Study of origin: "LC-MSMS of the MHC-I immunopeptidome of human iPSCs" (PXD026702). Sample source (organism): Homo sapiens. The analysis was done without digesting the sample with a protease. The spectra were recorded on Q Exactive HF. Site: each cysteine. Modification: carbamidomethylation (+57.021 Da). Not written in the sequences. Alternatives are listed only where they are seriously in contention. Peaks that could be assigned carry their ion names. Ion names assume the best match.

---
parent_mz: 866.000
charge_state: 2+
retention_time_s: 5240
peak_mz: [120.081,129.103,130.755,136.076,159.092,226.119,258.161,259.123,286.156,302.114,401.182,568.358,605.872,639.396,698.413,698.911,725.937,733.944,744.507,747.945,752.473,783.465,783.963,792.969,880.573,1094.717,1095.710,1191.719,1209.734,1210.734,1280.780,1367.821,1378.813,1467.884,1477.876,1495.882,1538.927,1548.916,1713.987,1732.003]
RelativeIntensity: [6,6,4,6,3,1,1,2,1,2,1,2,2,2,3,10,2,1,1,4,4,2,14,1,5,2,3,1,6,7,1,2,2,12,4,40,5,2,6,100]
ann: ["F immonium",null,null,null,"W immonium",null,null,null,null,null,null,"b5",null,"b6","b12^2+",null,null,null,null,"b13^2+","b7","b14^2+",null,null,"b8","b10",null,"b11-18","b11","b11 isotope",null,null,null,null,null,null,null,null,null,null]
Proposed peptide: [+42.0106]-AGRKLALKTIDWVAF
Assignment confidence: probable, 95%
Formula: C82H131N21O20
Explained intensity: 16%
Bonds covered: 9 of 14
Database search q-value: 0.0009
Protein: ATP synthase peripheral stalk subunit d, mitochondrial (ATP5PD, O75947)
Taxon: Homo sapiens
Residues the ladder does not order: A1-L5, T9-I10